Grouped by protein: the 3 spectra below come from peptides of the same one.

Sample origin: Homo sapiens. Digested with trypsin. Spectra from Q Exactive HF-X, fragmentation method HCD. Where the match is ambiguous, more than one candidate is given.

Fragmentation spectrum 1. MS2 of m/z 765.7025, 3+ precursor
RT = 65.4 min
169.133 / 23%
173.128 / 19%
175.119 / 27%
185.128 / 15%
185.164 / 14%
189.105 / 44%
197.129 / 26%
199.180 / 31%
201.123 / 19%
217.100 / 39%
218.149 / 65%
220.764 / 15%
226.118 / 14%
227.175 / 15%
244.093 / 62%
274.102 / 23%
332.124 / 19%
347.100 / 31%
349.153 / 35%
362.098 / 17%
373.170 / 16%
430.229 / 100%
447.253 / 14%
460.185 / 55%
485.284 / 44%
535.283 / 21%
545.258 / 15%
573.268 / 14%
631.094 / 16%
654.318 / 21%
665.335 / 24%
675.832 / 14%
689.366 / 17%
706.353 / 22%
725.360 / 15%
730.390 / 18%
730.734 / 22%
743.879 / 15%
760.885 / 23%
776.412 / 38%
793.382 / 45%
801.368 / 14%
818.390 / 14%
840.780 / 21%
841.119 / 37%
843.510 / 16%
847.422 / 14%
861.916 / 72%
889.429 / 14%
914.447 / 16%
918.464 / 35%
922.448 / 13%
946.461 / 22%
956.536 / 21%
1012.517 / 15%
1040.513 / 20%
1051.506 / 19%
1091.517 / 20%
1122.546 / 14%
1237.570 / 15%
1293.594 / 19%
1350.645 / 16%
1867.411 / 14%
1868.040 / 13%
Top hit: ICDQISDAVLDAHLQQDPDAK (firm, 99%)
Peak annotations:
* 189.105 = a2
* 201.123 = y2-NH3
* 217.100 = b2
* 218.149 = y2
* 244.093 = int DQ
* 274.102 = int SDA
* 332.124 = b3
* 347.100 = int CDQ
* 373.170 = int SDAV
* 430.229 = y4
* 460.185 = b4
* 545.258 = y5
* 573.268 = b5
* 675.832 = y12²⁺
* 725.360 = y13²⁺
* 760.885 = y14²⁺
* 801.368 = y7
* 818.390 = y15²⁺
* 861.916 = y16²⁺
* 914.447 = y8
* 918.464 = y17²⁺
* 1040.513 = b10-H2O
* 1051.506 = y9
* 1091.517 = y20²⁺
* 1122.546 = y10
* 1237.570 = y11
* 1350.645 = y12

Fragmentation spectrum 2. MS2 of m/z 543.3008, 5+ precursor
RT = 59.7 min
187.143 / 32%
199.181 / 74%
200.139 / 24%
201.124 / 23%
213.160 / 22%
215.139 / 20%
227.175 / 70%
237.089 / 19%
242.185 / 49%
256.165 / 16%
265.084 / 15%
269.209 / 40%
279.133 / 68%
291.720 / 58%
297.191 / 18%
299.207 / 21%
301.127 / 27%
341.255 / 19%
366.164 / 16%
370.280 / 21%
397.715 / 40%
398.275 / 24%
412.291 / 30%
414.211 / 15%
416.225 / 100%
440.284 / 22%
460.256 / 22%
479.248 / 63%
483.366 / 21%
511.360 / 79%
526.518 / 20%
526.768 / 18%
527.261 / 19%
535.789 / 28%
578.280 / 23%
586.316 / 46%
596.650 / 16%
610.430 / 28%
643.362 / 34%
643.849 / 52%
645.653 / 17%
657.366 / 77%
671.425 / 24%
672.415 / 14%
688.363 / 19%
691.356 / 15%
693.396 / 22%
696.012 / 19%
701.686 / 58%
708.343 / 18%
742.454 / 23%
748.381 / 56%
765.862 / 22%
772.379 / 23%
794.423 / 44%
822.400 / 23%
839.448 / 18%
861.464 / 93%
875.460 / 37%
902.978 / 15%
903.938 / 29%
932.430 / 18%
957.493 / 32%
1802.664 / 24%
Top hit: VIKAVVPAKYLDEDTIYHLQPSGR (firm, 99%)
Peak annotations:
* 213.160 = b2
* 297.191 = int PAK
* 299.207 = int KAV
* 341.255 = b3
* 397.715 = y7²⁺
* 398.275 = int KAVV
* 412.291 = b4
* 414.211 = int IYH
* 416.225 = y4
* 460.256 = int PAKY
* 479.248 = y8²⁺
* 483.366 = a5
* 511.360 = b5
* 527.261 = y5-NH3
* 535.789 = y9²⁺
* 586.316 = y10²⁺
* 610.430 = b6
* 645.653 = y16³⁺
* 657.366 = y6
* 688.363 = int PAKYLD
* 701.686 = y18³⁺
* 708.343 = y12²⁺
* 765.862 = y13²⁺
* 794.423 = y7
* 822.400 = y14²⁺
* 903.938 = y15²⁺
* 957.493 = y8

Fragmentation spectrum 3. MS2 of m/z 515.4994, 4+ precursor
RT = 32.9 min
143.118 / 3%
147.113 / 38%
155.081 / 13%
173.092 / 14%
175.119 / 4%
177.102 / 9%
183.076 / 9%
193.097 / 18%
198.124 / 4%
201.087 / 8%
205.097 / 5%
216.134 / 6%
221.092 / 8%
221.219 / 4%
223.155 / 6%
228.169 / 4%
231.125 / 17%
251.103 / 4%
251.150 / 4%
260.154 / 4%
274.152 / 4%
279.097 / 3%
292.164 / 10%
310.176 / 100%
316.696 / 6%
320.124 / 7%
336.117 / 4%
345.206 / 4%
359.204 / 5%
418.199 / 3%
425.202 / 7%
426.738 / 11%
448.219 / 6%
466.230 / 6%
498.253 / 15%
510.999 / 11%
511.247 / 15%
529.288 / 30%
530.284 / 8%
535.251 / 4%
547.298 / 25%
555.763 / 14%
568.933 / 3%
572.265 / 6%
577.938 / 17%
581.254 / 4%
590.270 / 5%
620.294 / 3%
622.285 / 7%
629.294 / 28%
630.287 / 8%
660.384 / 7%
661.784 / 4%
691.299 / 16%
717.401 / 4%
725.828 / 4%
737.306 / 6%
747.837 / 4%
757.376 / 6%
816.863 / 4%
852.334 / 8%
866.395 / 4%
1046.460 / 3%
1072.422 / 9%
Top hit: EAVKHIGYDDSSKGFDYK (firm, 99%)
Peak annotations:
* 147.113 = y1
* 173.092 = a2
* 177.102 = int GF-CO
* 183.076 = b2-H2O
* 193.097 = int GY-CO
* 198.124 = int SK-H2O
* 201.087 = b2
* 205.097 = int GF
* 216.134 = int SK
* 221.092 = int GY
* 223.155 = int HI-CO
* 228.169 = int VK
* 251.103 = int YD-CO
* 251.150 = int HI
* 274.152 = b5-H2O²⁺
* 279.097 = int YD
* 292.164 = y2-H2O
* 310.176 = y2
* 320.124 = int GFD
* 336.117 = int GYD
* 359.204 = b7-H2O²⁺
* 425.202 = y3
* 448.219 = int KGFD
* 466.230 = y8²⁺
* 498.253 = b9-H2O²⁺
* 510.999 = parent-H2O⁴⁺
* 511.247 = parent-NH3⁴⁺
* 547.298 = b5-H2O
* 555.763 = b10-H2O²⁺
* 572.265 = y4
* 581.254 = y10²⁺
* 620.294 = y16³⁺
* 629.294 = y5
* 660.384 = b6-H2O
* 691.299 = y12²⁺
* 717.401 = b7-H2O
* 747.837 = y13²⁺
* 757.376 = y6
* 866.395 = b16-H2O²⁺
* 1046.460 = y9

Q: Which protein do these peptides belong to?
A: S-adenosylmethionine synthase isoform type-2 (MAT2A, P31153).

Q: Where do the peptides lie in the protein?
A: ICDQISDAVLDAHLQQDPDAK (33-53), EAVKHIGYDDSSKGFDYK (85-102), VIKAVVPAKYLDEDTIYHLQPSGR (226-249).

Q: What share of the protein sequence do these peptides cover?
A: Sequence coverage is 16% (63 of 395 residues).